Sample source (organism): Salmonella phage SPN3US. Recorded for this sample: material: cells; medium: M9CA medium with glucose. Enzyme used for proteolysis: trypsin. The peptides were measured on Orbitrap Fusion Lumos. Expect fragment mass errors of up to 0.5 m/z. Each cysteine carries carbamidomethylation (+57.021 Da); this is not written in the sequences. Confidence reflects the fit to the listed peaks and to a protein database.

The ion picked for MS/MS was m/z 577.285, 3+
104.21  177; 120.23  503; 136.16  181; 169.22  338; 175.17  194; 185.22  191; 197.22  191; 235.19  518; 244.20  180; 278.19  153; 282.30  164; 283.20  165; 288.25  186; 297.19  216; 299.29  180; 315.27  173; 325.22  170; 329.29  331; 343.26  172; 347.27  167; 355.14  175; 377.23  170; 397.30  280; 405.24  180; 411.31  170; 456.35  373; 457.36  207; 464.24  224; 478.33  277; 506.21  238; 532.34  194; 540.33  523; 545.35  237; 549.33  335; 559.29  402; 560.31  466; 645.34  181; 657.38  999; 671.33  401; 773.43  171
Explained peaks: y5 = 657.38, b5 = 540.33, y4 = 560.31, b6 = 671.33, b2 = 169.22, y5^2+ = 329.29, y1 = 175.17, immonium M = 104.21, y2-18 = 343.26, b4 = 411.31, b3 = 282.30
Likeliest peptide: [+26.0157]-AAIEEMMASLPAQWR, probability 90%
Mods: an acetaldehyde adduct on the N-terminus
Theoretical neutral mass: 1728.8327 Da
Matched intensity: 37%
Backbone bonds with an ion: 8 of 14
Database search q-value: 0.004
Neutral mass: 1728.833 Da
Residues whose order the peaks leave open: A1-A2, M7-L10, A12-W14